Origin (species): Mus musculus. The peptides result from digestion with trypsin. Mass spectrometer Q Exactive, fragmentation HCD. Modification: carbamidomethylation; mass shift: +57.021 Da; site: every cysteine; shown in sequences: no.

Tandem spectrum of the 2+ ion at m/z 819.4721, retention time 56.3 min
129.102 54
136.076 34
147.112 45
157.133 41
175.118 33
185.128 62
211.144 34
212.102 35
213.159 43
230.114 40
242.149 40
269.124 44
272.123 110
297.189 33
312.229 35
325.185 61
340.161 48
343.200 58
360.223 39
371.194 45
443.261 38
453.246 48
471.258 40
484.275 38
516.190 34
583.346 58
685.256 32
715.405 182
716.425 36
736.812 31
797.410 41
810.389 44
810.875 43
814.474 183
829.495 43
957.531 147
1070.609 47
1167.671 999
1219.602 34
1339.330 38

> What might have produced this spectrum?
LAGTQPLE[+14.0157]VLEAVQR (highly likely)

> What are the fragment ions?
157.133 -> a2, 175.118 -> y1, 185.128 -> b2, 211.144 -> internal PL, 212.102 -> internal TQ-H2O, 213.159 -> internal VL, 230.114 -> internal TQ, 242.149 -> b3, 325.185 -> b4-H2O, 343.200 -> b4, 443.261 -> a5, 453.246 -> b5-H2O, 471.258 -> b5, 715.405 -> y6, 814.474 -> y7, 957.531 -> y8, 1070.609 -> y9, 1167.671 -> y10

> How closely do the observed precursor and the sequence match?
m/z (calc) = 819.4647; error = +9.0 ppm.

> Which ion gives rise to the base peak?
Ion: y10. m/z: 1167.671. Corresponds to the last 10 residues (PLEVLEAVQR), charge 1+.